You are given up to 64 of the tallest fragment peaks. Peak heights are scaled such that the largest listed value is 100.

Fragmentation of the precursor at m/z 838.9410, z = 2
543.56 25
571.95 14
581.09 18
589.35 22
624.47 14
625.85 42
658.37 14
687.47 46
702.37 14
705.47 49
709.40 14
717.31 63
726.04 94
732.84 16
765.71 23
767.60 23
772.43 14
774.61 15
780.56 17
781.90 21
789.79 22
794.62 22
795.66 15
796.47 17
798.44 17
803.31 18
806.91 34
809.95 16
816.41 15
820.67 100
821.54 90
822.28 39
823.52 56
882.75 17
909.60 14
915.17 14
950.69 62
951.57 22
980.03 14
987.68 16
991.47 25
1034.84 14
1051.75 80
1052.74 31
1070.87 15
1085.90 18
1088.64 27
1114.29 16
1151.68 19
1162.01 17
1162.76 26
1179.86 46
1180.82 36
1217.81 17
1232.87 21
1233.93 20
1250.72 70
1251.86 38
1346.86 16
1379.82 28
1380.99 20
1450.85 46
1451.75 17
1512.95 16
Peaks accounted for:
m/z 589.35: y5
m/z 702.37: y6
m/z 950.69: y8
m/z 1051.75: y9
m/z 1179.86: y10
m/z 1250.72: y11
m/z 625.85: y11²⁺
m/z 1379.82: y12
m/z 1450.85: y13
m/z 726.04: y13²⁺
m/z 1088.64: b10
m/z 1217.81: b11
m/z 1346.86: b12
m/z 1162.76: y10-NH3
m/z 709.40: b7-H2O
m/z 1512.95: b14-H2O
m/z 951.57: y8+i
m/z 1052.74: y9+i
m/z 1180.82: y10+i
m/z 1251.86: y11+i
m/z 1380.99: y12+i
m/z 1451.75: y13+i
Sequences that fit:
1. IIAEAQTM[+15.9949]TLEELAK 0.99
Elemental formula: C72H125N17O26S; Share of listed intensity explained: 42%; Cleavages seen: 10 of 14; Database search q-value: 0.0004; Protein: ABC-type glycerol-3-phosphate transport system, substrate-binding protein (SAMN02745229_03482, A0A1M6DAI9); Order not shown by the fragments: M8-T9, L13-K15

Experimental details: For digestion, trypsin was used. The experiment used CID for fragmentation. The fragment scans are low resolution (about ±0.5 m/z).